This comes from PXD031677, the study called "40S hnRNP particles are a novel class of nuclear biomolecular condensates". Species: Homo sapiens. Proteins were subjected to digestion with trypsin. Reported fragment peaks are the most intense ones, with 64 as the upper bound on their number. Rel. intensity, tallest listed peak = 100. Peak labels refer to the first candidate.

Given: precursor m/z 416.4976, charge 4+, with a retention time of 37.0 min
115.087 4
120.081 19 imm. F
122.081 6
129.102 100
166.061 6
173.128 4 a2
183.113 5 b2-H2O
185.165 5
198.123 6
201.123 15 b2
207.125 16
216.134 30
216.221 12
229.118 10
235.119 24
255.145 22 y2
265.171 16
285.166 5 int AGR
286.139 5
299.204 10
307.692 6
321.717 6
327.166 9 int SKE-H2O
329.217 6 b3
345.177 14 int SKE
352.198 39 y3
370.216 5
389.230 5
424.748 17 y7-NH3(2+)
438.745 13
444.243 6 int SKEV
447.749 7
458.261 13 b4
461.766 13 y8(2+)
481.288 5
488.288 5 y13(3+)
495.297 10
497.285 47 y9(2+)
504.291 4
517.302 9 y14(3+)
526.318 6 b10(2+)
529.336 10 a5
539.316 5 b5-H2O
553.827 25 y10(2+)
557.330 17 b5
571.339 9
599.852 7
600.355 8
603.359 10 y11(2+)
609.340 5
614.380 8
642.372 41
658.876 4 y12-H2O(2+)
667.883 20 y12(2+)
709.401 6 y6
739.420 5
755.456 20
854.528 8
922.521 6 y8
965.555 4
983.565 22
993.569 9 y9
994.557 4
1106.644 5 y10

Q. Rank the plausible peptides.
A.
1) ISKEVLAGRPLFPHV (very strong)

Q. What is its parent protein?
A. Heterogeneous nuclear ribonucleoprotein U (HNRNPU, Q00839), residues 434 to 448.

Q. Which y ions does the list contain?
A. y2, y3, y6, y8, y9, y10, y11, y12, y13 and y14.

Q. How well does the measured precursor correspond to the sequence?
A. Against the calculated m/z of 416.4977, the error is -0.3 ppm.

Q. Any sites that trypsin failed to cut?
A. Missed after K3; count 1.